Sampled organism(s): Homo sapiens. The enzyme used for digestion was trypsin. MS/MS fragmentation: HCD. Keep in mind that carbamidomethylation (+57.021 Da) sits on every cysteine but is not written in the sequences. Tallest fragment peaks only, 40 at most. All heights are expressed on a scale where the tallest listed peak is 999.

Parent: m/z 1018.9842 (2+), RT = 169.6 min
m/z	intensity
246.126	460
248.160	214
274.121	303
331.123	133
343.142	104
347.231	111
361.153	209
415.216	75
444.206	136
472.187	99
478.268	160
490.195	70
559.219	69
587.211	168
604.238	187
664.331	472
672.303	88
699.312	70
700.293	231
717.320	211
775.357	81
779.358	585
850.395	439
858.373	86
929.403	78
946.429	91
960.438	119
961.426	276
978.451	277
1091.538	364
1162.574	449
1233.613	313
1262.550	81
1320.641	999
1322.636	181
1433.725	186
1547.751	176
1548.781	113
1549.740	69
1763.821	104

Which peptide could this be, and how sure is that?
CLSENISAAIQAN[Deamidated]GEMVTK
Estimated confidence: confident

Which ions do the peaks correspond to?
ion	m/z
a2	246.126
y2	248.160
b2	274.121
int SEN	331.123
b3-H2O	343.142
y3	347.231
b3	361.153
int LSEN	444.206
b4-H2O	472.187
y4	478.268
b4	490.195
b5-NH3	587.211
b5	604.238
y6	664.331
b6-H2O	699.312
b6-NH3	700.293
b6	717.320
y7	779.358
y8	850.395
b9-NH3	929.403
b9	946.429
y9-H2O	960.438
y9-NH3	961.426
y9	978.451
y10	1091.538
y11	1162.574
y12	1233.613
y13	1320.641
y14	1433.725